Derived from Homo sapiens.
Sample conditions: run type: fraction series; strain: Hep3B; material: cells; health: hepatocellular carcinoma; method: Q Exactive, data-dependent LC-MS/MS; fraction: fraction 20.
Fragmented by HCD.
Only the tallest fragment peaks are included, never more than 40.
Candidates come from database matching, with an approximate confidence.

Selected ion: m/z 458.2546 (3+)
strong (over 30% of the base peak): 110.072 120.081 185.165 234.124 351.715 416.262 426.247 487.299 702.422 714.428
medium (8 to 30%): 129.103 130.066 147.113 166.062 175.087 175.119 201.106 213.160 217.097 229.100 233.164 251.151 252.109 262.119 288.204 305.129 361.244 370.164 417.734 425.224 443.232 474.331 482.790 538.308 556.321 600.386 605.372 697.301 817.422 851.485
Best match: NFFIHNLAQLR
Match confidence: 99%
Monoisotopic mass: 1371.7412 Da
Precursor mass error: +0.6 ppm
Explained intensity: 56%
Protein's organism: Homo sapiens
Ion assignments: 110.072 is immonium H, 120.081 is immonium F, 175.119 is y1, 234.124 is a2, 251.151 is internal IH, 252.109 is internal HN, 262.119 is b2, 288.204 is y2, 416.262 is y3, 417.734 is y7-NH3++, 426.247 is y7++, 482.790 is y8++, 487.299 is y4, 556.321 is y9++, 600.386 is y5, 714.428 is y6, 851.485 is y7